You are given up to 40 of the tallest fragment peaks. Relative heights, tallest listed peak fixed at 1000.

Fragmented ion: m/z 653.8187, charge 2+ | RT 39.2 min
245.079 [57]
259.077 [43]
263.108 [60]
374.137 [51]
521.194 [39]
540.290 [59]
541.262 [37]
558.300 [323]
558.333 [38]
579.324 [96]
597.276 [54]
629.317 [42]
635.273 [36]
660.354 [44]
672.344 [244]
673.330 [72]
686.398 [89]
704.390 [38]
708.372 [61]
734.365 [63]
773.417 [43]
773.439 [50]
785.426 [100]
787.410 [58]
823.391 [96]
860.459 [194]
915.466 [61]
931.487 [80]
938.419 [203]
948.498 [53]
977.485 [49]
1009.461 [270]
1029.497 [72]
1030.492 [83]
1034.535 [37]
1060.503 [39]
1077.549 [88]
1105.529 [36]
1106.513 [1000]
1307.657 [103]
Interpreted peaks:
mz,ion
245.079,internal-DE
579.324,y4
597.276,y10(2+)
708.372,y5
823.391,y6
938.419,y7
1009.461,y8
1106.513,y9
Call: LSPADDELYQR
ID confidence: 99%
PTMs: none | Elemental formula: C56H87N15O21 | Calculated monoisotopic mass: 1305.6201 Da | Precursor error: +2.1 ppm | Backbone bonds with an ion: 7 of 10 | Source protein: NADH dehydrogenase [ubiquinone] 1 alpha subcomplex assembly factor 3 (NDUFAF3, Q9BU61) | Protein positions: 34-44 | Taxon: Homo sapiens | Neutral mass: 1305.623 Da | Residues the ladder does not order: L8-R11

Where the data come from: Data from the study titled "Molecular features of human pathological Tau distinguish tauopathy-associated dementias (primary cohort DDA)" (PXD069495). Source species: Homo sapiens. Conditions of this sample: material: cerebral cortex; clinical group: chronic traumatic encephalopathy; extract: sarkosyl-insoluble fraction. The proteins underwent trypsin digestion. MS/MS acquired on timsTOF Pro.